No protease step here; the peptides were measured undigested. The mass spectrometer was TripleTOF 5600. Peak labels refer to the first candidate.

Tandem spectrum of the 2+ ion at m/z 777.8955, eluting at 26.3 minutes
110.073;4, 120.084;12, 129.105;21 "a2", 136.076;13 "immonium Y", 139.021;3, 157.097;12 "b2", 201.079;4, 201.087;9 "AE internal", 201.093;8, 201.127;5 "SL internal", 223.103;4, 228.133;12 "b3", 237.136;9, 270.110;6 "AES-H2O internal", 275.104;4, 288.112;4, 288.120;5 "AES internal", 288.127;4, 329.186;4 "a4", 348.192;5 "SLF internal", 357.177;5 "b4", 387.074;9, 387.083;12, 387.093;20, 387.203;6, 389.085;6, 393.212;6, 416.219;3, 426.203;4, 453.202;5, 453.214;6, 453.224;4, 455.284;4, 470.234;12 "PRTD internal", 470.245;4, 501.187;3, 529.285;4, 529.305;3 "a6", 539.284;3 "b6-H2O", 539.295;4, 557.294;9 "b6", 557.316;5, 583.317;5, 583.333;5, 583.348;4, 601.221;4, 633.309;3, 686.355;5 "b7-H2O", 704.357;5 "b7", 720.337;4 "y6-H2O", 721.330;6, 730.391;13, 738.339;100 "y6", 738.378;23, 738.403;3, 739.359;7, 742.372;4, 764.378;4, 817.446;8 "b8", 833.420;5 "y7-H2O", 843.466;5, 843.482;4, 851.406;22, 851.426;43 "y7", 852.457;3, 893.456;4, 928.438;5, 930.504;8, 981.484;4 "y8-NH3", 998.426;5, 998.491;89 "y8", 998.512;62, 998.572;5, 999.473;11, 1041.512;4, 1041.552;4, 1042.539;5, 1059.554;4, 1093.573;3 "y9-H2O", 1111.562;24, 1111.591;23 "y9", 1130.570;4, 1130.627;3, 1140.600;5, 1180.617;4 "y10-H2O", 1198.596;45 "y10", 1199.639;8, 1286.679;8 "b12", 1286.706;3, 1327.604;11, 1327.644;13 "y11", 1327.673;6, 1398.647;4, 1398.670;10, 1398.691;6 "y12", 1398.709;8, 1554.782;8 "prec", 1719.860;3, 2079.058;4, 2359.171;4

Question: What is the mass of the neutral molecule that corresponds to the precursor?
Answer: The value is 1553.776 Da, the product of (m/z − 1.00728) and 2.

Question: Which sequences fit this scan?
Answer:
- GVAESLFLPRTDYS 99%

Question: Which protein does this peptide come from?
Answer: HLA class II histocompatibility antigen, DP alpha 1 chain (HLA-DPA1, P20036), residues 162 to 175.